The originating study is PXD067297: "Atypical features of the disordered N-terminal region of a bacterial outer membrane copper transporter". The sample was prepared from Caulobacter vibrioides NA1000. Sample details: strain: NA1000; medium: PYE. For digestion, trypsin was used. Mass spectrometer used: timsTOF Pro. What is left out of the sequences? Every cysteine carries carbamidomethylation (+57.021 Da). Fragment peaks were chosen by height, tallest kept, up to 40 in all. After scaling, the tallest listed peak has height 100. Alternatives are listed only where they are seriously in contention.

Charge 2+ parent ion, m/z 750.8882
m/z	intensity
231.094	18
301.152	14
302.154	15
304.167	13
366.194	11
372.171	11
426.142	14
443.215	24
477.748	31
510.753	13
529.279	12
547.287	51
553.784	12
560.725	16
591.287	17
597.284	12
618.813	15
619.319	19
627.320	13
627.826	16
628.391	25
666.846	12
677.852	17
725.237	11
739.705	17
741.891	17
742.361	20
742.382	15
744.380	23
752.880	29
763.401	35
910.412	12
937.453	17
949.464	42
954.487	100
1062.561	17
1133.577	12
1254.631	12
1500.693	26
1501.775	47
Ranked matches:
- FVAQTPDDPEILR [0.50]
- FVAQTPDEPEVLR [0.10]
Another sequence also explains some of the peaks.
Precursor neutral mass: 1499.762 Da
Ion assignments, taking the likeliest candidate: int. AQT at 301.152, y8^2 at 477.748, b5-H2O at 529.279, b5 at 547.287, y11-H2O^2 at 618.813, y11-H2O^2+i at 619.319, b6-NH3 at 627.320, y11^2 at 627.826, y8 at 954.487, y11 at 1254.631